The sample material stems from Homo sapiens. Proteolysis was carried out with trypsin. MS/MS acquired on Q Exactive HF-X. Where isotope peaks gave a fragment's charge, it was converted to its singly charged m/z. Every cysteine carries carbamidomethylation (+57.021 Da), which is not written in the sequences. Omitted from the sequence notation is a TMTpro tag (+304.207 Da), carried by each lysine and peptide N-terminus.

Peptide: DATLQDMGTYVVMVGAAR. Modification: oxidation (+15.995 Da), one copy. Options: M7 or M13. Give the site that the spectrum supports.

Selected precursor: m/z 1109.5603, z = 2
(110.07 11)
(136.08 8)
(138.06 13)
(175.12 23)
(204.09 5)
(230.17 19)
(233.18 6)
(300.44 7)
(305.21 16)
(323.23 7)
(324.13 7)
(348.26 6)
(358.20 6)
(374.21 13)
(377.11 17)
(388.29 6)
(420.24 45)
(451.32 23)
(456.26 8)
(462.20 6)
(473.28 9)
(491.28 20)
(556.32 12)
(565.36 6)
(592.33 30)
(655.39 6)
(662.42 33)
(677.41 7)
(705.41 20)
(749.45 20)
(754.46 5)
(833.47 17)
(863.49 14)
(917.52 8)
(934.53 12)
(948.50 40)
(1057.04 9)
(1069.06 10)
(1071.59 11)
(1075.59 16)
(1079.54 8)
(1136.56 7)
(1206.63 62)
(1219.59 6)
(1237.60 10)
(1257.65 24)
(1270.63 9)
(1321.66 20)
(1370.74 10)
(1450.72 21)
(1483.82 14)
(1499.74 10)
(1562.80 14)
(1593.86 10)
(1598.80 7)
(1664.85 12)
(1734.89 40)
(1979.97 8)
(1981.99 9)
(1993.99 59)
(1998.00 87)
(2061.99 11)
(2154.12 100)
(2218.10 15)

The position is M13, as in DATLQDMGTYVVM[Oxidation]VGAAR. Modification at M13 explains b7 at 1079.54, b9 at 1237.60 and b11 at 1499.74; modification at M7 does not.

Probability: 0.99
Peaks accounted for: 136.08 immonium Y, 175.12 y1, 305.21 intact tag, 374.21 y4, 420.24 b1, 456.26 y5-NH3, 473.28 y5, 491.28 b2, 556.32 y6-CH4SO, 592.33 b3, 655.39 y7-CH4SO, 677.41 a4, 705.41 b4, 754.46 y8-CH4SO, 833.47 b5, 917.52 y9-CH4SO, 948.50 b6, 1075.59 y11-CH4SO, 1079.54 b7, 1136.56 b8, 1206.63 y12-CH4SO, 1219.59 b9-H2O, 1237.60 b9, 1270.63 y12, 1321.66 y13-CH4SO, 1499.74 b11, 1562.80 y15-CH4SO, 1598.80 b12, 1734.89 y17-CH4SO